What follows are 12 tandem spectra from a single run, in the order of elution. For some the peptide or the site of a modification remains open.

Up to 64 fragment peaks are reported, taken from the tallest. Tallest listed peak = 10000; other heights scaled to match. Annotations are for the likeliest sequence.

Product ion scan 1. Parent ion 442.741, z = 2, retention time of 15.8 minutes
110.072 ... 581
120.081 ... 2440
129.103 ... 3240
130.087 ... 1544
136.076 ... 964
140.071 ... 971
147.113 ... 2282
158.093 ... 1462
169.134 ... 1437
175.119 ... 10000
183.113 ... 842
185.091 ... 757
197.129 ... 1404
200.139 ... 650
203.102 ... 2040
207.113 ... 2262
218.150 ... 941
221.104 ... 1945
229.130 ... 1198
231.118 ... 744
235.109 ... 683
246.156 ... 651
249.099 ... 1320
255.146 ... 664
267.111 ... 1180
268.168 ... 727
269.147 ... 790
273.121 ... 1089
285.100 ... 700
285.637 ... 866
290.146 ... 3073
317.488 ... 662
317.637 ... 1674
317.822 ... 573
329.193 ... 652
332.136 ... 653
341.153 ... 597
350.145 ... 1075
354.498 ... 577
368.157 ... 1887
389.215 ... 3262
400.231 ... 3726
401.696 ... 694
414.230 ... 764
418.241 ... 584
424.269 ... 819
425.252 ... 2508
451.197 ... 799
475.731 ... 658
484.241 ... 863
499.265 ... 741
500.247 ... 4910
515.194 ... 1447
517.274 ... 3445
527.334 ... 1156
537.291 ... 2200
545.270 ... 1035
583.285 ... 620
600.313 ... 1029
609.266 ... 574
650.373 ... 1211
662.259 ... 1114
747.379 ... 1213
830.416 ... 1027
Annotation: 175.12 is y1 +R | 400.23 is y3 +PQ | 537.29 is y4 +H | 269.15 is y4^2 | 650.37 is y5 +I | 235.11 is b2 +SF | 158.09 is y1-NH3 | 207.11 is a2 | 110.07 is immonium H | 120.08 is immonium F
Proposed peptides:
* SFIHPQR - 50%
Observed mass: 883.467 Da
Probably mixed in: TEHM(ox)FM(ox)QVDR, charge 3, m/z 442.52; its peaks: 290.15 is y2 | 368.16 is b3 | 389.22 is y3 | 515.19 is b4 | 517.27 is y4 | 662.26 is b5

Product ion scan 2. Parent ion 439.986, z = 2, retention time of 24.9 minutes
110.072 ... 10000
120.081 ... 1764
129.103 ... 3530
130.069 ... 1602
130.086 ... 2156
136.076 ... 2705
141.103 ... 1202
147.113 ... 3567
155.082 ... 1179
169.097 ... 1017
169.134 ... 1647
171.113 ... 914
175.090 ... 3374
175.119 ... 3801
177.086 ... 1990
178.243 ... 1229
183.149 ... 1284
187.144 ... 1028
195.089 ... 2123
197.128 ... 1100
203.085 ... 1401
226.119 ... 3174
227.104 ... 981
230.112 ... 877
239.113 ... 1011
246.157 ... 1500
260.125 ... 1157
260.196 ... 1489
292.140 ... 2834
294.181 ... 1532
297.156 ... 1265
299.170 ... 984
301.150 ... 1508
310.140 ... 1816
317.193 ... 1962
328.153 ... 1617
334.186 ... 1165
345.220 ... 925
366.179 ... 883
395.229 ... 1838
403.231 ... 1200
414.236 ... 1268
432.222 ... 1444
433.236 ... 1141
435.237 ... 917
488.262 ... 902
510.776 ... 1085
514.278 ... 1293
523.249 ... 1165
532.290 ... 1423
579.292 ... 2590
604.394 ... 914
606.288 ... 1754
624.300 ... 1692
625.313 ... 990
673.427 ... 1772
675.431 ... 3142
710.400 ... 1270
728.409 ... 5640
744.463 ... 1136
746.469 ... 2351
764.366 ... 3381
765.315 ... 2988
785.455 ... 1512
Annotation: no assignments
Proposed peptides: none found
Observed mass: 877.957 Da
A peptide near this m/z would explain some peaks: APQPETIPGHPVHTFK, charge 4, m/z 439.73; its peaks: 147.11 is y1 | 169.10 is b2 | 294.18 is y2 | 297.16 is b3 | 395.23 is y3 | 523.25 is b5 | 532.29 is y4 | 624.30 is b6 | 728.41 is y6

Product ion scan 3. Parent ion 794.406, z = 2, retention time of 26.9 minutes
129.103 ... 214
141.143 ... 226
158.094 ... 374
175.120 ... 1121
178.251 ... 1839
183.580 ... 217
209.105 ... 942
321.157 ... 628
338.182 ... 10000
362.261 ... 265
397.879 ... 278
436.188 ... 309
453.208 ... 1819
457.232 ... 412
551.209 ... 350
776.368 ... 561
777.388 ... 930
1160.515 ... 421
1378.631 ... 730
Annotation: no assignments
Proposed peptides: none found
Observed mass: 1586.797 Da

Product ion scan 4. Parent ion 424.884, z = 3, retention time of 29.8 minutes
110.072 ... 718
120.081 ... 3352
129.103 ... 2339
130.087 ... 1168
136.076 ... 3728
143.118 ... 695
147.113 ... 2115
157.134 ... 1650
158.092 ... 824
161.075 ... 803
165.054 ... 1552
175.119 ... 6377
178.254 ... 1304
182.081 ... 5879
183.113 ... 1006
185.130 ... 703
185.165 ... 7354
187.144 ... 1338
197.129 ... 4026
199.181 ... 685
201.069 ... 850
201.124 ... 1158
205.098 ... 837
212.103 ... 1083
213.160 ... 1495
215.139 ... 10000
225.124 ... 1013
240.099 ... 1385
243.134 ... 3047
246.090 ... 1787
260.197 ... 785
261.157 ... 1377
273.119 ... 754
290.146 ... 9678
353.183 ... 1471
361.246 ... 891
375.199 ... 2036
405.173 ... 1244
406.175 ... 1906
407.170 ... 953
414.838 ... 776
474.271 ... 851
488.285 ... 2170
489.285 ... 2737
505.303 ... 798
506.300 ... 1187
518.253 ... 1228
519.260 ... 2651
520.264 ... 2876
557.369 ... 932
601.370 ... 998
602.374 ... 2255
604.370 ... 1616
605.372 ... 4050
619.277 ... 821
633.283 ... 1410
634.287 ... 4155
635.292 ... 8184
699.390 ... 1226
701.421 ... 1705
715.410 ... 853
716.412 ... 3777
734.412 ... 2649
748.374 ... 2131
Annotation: no assignments
Proposed peptides: unknown
Observed mass: 1271.630 Da

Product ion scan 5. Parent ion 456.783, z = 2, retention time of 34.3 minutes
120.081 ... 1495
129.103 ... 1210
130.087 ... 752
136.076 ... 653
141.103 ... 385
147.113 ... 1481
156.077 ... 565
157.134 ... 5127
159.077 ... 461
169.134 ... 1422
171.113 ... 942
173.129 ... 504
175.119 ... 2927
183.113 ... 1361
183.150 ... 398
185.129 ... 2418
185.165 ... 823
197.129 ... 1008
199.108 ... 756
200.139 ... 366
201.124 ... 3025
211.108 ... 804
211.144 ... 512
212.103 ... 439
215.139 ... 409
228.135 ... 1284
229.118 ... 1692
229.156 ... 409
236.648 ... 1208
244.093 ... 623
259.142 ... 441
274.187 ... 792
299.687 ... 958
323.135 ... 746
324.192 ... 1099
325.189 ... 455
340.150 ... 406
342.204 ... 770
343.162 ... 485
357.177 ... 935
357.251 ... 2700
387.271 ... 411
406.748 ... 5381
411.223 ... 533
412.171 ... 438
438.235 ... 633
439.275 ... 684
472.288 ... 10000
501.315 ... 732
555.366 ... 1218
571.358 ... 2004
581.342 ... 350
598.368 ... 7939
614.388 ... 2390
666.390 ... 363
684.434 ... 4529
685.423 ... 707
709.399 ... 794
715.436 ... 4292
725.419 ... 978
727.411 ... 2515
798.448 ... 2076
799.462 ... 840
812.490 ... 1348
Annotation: 175.12 is y1 +R | 472.29 is y4 +PVT | 236.65 is y4^2 | 571.36 is y5 +V | 684.43 is y6 +L | 229.12 is b2 +EV | 342.20 is b3 +L | 259.14 is y2-NH3 | 228.14 is y4-NH3^2 | 211.11 is b2-H2O | 324.19 is b3-H2O | 201.12 is a2
Proposed peptides:
* EVLVPVTR - 45%
Observed mass: 911.551 Da

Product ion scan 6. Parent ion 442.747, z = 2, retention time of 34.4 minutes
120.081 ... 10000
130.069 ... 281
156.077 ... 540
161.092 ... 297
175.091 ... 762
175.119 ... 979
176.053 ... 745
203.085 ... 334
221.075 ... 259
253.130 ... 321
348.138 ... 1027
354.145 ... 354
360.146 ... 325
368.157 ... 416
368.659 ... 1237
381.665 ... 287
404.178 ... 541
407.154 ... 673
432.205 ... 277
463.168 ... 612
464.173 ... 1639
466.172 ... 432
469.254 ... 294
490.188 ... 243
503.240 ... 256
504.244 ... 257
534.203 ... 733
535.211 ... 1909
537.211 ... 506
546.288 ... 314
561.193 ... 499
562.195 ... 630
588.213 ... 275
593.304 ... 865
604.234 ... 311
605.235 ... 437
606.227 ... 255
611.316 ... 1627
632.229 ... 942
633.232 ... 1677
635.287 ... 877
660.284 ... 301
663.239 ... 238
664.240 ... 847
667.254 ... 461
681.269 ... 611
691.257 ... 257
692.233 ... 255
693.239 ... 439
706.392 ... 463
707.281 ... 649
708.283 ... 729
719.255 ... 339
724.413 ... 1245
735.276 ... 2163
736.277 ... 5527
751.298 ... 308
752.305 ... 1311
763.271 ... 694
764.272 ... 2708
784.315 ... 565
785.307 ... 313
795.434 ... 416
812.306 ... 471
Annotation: 161.09 is y2 +AA | 611.32 is b5 | 724.41 is b6 +L | 795.43 is b7 +A | 593.30 is b5-H2O | 706.39 is b6-H2O
Proposed peptides:
* ELRPDLAA - 35%
Observed mass: 883.479 Da

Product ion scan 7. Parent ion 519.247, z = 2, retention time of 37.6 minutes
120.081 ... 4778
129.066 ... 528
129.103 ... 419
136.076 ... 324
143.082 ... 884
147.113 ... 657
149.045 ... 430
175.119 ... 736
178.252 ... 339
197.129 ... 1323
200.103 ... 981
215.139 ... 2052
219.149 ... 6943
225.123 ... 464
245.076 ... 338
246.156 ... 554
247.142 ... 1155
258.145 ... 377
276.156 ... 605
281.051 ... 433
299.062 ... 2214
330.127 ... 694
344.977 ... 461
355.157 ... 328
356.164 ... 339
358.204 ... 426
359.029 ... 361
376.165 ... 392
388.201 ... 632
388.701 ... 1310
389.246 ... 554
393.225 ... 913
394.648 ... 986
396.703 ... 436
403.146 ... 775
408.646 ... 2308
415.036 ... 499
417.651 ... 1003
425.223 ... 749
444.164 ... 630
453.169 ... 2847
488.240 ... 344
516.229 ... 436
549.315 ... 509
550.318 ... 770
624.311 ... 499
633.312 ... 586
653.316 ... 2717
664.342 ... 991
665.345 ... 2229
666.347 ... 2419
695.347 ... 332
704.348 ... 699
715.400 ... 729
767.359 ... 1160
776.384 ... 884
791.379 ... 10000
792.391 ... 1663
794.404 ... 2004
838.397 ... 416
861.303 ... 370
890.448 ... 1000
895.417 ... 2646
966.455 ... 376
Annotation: 175.12 is y1 +R | 246.16 is y2 +A | 393.23 is y3 +F | 403.15 is b4 | 516.23 is b5 +I | 120.08 is immonium F
Proposed peptides:
* GGQC(cam)IEFAR - 65%
Observed mass: 1036.479 Da

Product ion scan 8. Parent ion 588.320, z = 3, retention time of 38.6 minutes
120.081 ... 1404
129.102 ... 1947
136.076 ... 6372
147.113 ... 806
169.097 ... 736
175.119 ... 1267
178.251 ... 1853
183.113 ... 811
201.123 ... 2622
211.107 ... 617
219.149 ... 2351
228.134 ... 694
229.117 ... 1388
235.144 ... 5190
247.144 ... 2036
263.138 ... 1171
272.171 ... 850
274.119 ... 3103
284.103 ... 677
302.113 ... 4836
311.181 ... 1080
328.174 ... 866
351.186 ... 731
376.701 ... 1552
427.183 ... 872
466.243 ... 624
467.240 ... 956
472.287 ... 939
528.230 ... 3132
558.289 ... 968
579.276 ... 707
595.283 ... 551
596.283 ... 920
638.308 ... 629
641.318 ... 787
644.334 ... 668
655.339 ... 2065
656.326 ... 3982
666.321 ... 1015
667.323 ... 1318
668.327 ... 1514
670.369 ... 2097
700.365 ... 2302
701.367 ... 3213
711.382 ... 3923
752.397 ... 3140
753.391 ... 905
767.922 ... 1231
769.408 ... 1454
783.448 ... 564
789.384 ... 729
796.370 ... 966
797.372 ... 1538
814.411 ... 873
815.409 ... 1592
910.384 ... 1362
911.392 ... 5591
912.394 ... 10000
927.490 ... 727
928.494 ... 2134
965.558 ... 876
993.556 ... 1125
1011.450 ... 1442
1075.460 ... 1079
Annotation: 147.11 is y1 +K | 558.29 is y5 | 655.34 is y6 +P | 328.17 is y6^2 | 752.40 is y7 +P | 376.70 is y7^2 | 711.38 is y13^2 | 767.92 is y14^2 +L | 229.12 is b2 +EV | 129.10 is y1-H2O | 638.31 is y6-NH3 | 211.11 is b2-H2O | 993.56 is b9-H2O | 201.12 is a2 | 311.18 is int PGR | 670.37 is int PGRPYV | 136.08 is immonium Y
Proposed peptides:
* EVLPGRPYVPPPAQDK - 90%
Modifications: none
Intensity explained: 28%
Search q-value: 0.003
Observed mass: 1761.938 Da
Probably mixed in: YVDEAESFGR, charge 2, m/z 586.77; its peaks: 175.12 is y1 | 263.14 is b2 | 466.24 is y4 | 595.28 is y5 | 666.32 is y6 | 910.38 is y8

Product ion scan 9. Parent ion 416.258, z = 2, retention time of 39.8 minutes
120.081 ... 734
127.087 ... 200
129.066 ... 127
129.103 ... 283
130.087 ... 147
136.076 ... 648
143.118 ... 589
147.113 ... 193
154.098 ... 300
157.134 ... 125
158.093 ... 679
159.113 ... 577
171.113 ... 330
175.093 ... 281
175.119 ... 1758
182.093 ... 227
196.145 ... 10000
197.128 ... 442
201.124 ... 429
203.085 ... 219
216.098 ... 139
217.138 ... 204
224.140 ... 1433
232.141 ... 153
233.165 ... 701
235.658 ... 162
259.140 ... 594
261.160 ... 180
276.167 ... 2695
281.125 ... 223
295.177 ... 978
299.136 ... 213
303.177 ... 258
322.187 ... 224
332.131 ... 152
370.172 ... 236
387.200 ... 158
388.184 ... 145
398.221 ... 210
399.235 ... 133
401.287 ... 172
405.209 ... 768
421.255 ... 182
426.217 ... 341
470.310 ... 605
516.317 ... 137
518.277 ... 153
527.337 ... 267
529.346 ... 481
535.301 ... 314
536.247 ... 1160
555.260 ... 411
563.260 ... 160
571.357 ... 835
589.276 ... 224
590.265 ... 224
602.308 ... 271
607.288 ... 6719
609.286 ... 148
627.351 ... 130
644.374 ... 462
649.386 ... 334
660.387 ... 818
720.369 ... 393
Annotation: no assignments
Proposed peptides: no reliable match
Observed mass: 830.501 Da

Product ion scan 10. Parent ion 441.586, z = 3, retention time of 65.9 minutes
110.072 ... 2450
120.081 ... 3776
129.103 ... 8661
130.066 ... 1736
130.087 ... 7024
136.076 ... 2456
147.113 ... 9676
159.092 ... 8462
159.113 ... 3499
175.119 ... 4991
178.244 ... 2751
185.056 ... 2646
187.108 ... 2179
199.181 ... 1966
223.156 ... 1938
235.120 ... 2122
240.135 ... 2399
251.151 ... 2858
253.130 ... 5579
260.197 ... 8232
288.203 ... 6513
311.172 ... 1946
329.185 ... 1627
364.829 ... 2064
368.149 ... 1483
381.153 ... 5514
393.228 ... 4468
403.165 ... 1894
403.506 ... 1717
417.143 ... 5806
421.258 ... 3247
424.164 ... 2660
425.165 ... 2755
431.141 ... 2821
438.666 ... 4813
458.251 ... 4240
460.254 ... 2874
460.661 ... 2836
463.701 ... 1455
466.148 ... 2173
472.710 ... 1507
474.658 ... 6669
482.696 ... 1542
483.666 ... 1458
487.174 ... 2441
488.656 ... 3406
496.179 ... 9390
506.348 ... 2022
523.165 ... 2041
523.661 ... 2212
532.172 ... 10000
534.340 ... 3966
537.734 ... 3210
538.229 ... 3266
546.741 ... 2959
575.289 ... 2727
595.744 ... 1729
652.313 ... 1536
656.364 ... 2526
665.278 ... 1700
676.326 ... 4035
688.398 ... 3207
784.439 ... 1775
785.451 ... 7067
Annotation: 175.12 is y1 +R | 288.20 is y2 +I | 460.25 is y4 +GD | 676.33 is y6 +TD | 251.15 is b2 +HL | 421.26 is b4 +LG | 534.34 is b5 +I | 223.16 is a2 | 506.35 is a5 | 110.07 is immonium H
Proposed peptides:
* HLLGIITDGDIR - 98%
Modifications: none
Intensity explained: 15%
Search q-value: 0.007
Observed mass: 1321.736 Da

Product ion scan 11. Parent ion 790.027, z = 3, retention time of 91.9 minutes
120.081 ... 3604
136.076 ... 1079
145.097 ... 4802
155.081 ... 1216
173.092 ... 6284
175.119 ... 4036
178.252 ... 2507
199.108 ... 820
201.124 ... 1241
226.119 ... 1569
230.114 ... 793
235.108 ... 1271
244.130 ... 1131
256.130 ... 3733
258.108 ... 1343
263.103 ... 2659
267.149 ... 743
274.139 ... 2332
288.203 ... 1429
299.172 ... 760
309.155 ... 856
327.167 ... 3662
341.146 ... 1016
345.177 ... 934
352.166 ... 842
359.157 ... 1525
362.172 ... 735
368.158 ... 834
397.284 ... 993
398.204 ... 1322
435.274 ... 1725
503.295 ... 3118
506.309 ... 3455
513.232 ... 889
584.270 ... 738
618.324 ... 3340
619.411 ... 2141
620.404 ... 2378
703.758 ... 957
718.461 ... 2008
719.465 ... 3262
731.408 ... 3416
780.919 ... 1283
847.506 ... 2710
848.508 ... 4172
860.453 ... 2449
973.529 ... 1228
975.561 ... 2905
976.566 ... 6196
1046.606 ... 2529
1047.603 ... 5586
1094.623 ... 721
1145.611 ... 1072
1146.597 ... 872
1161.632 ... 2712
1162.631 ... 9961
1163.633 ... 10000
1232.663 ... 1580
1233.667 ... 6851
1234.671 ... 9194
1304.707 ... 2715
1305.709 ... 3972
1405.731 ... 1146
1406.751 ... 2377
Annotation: no assignments
Proposed peptides: unidentified
Observed mass: 2367.059 Da
A peptide near this m/z would explain some peaks: TATAADAQEVIAFIR, charge 2, m/z 788.92; its peaks: 173.09 is b2 | 175.12 is y1 | 274.14 is b3 | 288.20 is y2 | 345.18 is b4 | 435.27 is y3 | 506.31 is y4 | 718.46 is y6 | 847.51 is y7 | 975.56 is y8 | 1046.61 is y9 | 1161.63 is y10 | 1232.66 is y11

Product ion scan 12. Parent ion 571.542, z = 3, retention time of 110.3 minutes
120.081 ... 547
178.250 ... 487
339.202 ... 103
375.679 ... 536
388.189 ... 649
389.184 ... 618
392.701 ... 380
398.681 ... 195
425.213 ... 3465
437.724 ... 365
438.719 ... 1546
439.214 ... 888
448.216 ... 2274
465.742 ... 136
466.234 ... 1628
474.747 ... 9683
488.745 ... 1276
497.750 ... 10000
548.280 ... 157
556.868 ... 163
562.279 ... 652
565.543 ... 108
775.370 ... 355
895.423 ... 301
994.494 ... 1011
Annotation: no assignments
Proposed peptides: no reliable match
Observed mass: 1711.604 Da

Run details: The material is from Moorella thermoacetica ATCC 39073. Sample details: strain: ATCC 39073. Cleaved with trypsin. MS/MS on Orbitrap Fusion Lumos, fragmentation by HCD.